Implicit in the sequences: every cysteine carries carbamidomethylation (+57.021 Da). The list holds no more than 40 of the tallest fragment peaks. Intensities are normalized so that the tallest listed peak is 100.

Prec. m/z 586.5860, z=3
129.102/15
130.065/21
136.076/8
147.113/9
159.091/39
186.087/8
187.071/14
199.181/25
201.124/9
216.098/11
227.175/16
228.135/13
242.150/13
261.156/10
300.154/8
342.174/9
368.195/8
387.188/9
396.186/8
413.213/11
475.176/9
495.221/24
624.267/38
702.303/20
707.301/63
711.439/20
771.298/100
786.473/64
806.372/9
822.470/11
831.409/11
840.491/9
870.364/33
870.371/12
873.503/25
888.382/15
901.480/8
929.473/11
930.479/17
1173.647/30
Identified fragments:
ion	m/z
y1	147.113
y2	261.156
y4	495.221
y5	624.267
y6	771.298
y7	870.371
b3	228.135
b4	342.174
b5	413.213
b8	702.303
b9	888.382
y1-H2O	129.102
y6-CH4SO	707.301
y7-CH4SO	806.372
b5-NH3	396.186
imm. W	159.091
First choice: AGVNASSDWVM(+15.99)ESM(+15.99)NK
Posterior probability: 99%
Modifications: oxidation on M11 and oxidation on M14; Formula: C71H112N20O28S2; Error: -2.0 ppm; Explained intensity: 50%; Cleavages seen: 10 of 15; Neutral mass: 1756.736 Da

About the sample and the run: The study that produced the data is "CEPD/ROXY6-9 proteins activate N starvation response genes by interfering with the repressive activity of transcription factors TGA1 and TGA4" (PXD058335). The specimen is from Arabidopsis thaliana. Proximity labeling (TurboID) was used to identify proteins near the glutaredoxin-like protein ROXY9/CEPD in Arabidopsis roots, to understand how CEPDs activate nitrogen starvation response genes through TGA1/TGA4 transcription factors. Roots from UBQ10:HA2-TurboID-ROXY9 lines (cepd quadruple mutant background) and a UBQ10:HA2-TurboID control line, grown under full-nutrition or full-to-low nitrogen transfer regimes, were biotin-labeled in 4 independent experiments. The enzyme used for digestion was trypsin. What were the spectra measured on? Q Exactive HF. The peak lists were processed by MaxQuant, which moves fragments of known charge to their 1+ m/z.